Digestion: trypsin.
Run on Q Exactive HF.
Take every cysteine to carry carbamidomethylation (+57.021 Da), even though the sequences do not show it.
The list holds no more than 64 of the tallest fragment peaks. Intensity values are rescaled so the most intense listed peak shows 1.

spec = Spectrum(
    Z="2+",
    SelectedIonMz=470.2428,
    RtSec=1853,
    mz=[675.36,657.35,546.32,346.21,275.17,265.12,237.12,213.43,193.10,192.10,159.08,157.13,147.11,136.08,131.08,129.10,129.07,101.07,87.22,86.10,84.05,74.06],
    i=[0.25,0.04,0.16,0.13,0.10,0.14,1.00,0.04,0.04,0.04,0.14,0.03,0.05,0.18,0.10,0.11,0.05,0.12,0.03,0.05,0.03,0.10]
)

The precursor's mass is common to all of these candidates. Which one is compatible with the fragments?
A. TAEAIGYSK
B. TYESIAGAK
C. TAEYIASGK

Choice B, TYESIAGAK. The matched b and y ions number 1 for A, 6 for B and 1 for C.

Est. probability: 0.99
Labelled peaks: 74.06 [a1], 84.05 [immonium E-H2O], 86.10 [immonium L/I], 101.07 [int AG-CO], 129.07 [int AG], 129.10 [y1-H2O], 136.08 [immonium Y], 147.11 [y1], 237.12 [a2], 265.12 [b2], 275.17 [y3], 346.21 [y4], 546.32 [y6], 657.35 [y7-H2O], 675.36 [y7]